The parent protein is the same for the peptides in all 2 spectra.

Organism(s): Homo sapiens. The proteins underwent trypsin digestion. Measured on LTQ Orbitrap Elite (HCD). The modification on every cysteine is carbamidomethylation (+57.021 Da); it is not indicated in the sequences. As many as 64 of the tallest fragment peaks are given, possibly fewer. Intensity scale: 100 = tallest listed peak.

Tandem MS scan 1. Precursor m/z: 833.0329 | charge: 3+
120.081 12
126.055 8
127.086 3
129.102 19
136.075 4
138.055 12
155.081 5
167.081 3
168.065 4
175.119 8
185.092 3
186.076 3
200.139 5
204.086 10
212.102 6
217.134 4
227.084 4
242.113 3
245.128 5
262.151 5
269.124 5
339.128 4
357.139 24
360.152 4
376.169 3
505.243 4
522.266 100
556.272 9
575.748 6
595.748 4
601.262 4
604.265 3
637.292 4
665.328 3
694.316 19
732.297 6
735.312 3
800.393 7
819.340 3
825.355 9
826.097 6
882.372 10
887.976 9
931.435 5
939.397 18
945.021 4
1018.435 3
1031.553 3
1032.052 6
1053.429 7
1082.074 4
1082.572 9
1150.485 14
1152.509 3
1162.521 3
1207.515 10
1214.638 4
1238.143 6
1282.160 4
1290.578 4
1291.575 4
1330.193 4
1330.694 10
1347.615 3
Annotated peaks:
m/z 175.119: y1
m/z 262.151: y2
m/z 522.266: y4
m/z 637.292: y5
m/z 694.316: y6
m/z 825.355: y7
m/z 882.372: y8
m/z 939.397: y9
m/z 1150.485: y11
m/z 575.748: y11²⁺
m/z 1207.515: y12
m/z 604.265: y12²⁺
m/z 200.139: b2
m/z 556.272: b6
m/z 800.393: b8
m/z 931.435: b9
m/z 1162.521: b12
m/z 1290.578: b13
m/z 505.243: y4-NH3
m/z 595.748: y12-NH3²⁺
m/z 127.086: PG-CO internal
m/z 155.081: PG internal
m/z 212.102: PN internal
m/z 217.134: PF-CO internal
m/z 242.113: PGS internal
m/z 245.128: PF internal
m/z 269.124: GPN internal
m/z 357.139: PGSD internal
m/z 360.152: DPF internal
m/z 376.169: PFM internal
m/z 601.262: PGSDPF internal
m/z 120.081: imm F
m/z 136.075: imm Y
m/z 1291.575: b13 M+1
Candidates, best first:
1. KAPGSDPFMSSGQGPNGGMGDPYSR - near certain

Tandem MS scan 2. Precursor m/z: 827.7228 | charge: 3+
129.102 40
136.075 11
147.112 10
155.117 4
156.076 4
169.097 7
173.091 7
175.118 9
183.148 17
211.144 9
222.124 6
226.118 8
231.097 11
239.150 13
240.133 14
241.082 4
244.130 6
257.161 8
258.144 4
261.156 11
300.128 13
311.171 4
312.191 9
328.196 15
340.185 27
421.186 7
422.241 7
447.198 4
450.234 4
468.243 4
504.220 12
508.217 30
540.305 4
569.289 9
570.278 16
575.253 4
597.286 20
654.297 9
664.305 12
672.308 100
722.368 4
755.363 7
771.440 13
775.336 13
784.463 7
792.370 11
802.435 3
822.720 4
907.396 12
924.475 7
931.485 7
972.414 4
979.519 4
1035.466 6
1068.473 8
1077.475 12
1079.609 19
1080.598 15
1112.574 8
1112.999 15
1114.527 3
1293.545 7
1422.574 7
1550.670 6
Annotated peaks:
m/z 147.112: y1
m/z 261.156: y2
m/z 421.186: y3
m/z 508.217: y4
m/z 664.305: y6
m/z 792.370: y7
m/z 907.396: y8
m/z 1293.545: y11
m/z 1422.574: y12
m/z 1550.670: y13
m/z 972.414: y16²⁺
m/z 1077.475: y18²⁺
m/z 1112.999: y19²⁺
m/z 257.161: b2
m/z 328.196: b3
m/z 802.435: b7
m/z 931.485: b8
m/z 129.102: y1-H2O
m/z 244.130: y2-NH3
m/z 775.336: y7-NH3
m/z 1068.473: y18-H2O²⁺
m/z 239.150: b2-H2O
m/z 240.133: b2-NH3
m/z 311.171: b3-NH3
m/z 312.191: PLT internal
m/z 136.075: imm Y
Candidates, best first:
1. KQAPLTYEKEEEQDQGVSCNK - near certain

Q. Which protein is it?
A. AT-rich interactive domain-containing protein 1A (ARID1A, O14497).